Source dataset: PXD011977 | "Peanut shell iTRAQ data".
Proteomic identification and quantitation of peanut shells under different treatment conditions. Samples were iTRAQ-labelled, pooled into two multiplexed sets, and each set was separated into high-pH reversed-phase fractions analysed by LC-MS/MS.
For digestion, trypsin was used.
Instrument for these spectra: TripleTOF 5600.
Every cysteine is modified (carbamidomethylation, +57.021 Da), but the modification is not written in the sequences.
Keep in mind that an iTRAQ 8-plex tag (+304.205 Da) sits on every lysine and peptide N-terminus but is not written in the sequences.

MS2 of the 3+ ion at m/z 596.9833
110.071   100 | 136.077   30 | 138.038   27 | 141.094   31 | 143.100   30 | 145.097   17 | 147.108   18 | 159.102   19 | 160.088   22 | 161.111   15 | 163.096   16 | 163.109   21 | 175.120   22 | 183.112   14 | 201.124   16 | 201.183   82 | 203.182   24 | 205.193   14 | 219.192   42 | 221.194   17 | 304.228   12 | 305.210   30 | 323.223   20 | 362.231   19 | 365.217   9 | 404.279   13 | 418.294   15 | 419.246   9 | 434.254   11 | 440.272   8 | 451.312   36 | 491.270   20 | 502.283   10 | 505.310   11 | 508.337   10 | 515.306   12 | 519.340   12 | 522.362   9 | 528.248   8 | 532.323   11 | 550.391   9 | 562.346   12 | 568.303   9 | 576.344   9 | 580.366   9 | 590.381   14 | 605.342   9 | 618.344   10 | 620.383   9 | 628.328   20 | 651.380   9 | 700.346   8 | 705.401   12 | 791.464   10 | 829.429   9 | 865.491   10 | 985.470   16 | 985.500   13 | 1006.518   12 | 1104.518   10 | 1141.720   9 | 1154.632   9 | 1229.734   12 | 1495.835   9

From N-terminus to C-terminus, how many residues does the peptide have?
Its length is 14 residues.

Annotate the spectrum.
175.120,y1
160.088,y3++
618.344,y6
705.401,y7
362.231,b1
491.270,b2
628.328,b3
985.500,b6
110.071,imm. H
305.210,whole tag

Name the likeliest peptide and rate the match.
GEHLEDVSVSLSGR, probability 99%

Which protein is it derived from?
Lysine--tRNA ligase (Ahy_A01g001534, A0A445ENV4), residues 148 to 161; it is shared, with other genes numbering 1.

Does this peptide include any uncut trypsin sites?
It has none.

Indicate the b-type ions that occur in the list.
b1, b2, b3 and b6.